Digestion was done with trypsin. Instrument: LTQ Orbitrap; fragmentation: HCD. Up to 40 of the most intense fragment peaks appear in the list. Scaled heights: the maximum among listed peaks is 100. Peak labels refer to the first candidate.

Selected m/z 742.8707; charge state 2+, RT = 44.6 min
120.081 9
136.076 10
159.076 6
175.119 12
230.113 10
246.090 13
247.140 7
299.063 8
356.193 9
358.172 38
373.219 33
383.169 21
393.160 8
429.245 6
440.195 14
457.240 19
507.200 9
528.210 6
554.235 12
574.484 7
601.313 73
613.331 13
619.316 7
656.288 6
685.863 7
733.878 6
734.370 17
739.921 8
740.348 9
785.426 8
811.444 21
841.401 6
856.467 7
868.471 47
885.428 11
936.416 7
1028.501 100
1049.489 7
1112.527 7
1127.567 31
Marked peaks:
175.119 y(1)+
373.219 y(3)+
601.313 y(5)+
811.444 y(7)+
868.471 y(8)+
1028.501 y(9)+
1127.567 y(10)+
159.076 b(2)+
230.113 b(3)+
358.172 b(4)+
457.240 b(5)+
1112.527 b(11)+
356.193 y(3)-NH3+
619.316 y(11)-H2O++
429.245 a(5)+
Proposed peptide: TGAQVC[Carbamidomethyl]GPIPMPTR
Match probability: 0.99
Chemical formula: C62H105N19O19S2 | Calculated monoisotopic mass: 1483.7276 Da | Explained intensity: 64% | Neutral mass: 1483.727 Da